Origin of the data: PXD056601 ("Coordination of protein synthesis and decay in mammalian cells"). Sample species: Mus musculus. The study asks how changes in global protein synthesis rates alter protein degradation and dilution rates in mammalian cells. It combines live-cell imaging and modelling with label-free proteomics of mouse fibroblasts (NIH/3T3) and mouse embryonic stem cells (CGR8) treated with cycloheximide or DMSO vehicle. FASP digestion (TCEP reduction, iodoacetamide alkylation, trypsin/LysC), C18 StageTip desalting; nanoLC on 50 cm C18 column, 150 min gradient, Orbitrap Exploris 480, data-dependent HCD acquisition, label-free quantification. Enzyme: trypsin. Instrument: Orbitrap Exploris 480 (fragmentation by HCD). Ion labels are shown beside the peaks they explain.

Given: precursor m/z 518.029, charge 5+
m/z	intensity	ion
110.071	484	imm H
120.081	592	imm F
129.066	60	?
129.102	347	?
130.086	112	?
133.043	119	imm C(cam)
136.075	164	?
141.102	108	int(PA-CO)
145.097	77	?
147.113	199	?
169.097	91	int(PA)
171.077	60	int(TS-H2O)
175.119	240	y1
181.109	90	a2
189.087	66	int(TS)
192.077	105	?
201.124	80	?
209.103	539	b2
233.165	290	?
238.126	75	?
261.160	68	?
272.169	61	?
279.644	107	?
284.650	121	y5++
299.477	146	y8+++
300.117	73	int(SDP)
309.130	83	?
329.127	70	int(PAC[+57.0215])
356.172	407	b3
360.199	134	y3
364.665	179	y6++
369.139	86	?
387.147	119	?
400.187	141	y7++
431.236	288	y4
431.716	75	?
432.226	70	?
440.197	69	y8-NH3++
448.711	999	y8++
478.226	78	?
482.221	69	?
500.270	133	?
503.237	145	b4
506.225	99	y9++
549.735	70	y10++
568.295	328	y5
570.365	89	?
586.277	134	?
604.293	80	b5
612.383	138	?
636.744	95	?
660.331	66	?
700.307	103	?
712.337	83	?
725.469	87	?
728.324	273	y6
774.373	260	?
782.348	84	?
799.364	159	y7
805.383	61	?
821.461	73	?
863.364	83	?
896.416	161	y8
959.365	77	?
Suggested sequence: AHFFTQGSAHSDTTSDPAC[+57.0215]HAANR, 0.99
Chemical formula: C107H156N36O38S | Explained intensity: 62% | Cleavages seen: 13 of 23 | Source protein: Arylsulfatase A (Arsa, P50428) | Location: 395-418 | Neutral mass: 2585.109 Da | Stretches of unproven order: A1-H2, Q6-T14, A22-N23